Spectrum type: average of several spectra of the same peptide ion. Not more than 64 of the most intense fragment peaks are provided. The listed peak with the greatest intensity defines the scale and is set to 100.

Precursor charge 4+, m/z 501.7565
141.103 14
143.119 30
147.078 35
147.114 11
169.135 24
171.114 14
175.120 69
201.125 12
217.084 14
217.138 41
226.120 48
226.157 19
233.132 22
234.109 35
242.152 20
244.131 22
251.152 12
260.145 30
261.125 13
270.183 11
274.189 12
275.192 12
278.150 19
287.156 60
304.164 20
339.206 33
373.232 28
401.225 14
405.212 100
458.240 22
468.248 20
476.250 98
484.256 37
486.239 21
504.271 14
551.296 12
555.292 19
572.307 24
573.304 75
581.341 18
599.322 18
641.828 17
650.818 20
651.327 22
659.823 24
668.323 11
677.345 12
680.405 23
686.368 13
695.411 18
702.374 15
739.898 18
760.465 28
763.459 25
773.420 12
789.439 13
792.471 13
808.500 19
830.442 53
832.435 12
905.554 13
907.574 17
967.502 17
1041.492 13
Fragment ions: {"175.12": "y1", "201.13": "int(SL)", "251.15": "int(IH)", "260.15": "b2", "278.15": "y5-18^2", "287.16": "y5^2", "304.16": "y2", "373.23": "b3", "405.21": "y3", "458.24": "y4-18", "476.25": "y4", "484.26": "y9^2", "504.27": "b4", "555.29": "y5-18", "573.30": "y5", "641.83": "y12^2", "650.82": "b12-18^2", "651.33": "b12-18^2 13C", "659.82": "b12^2", "677.35": "y13^2", "773.42": "y7", "830.44": "y8", "967.50": "y9"}
Top hit: MKLMFASDIHGSLPATER 99%
Theoretical neutral mass: 2002.9969 Da
Matched intensity: 49%
Source protein: Phosphodiesterase YfcE (yfcE, P67095)
Organism: Escherichia coli
Stretches of unproven order: M1-K2, S7-I9

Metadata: Source organism: Escherichia coli. Fragmentation technique: HCD.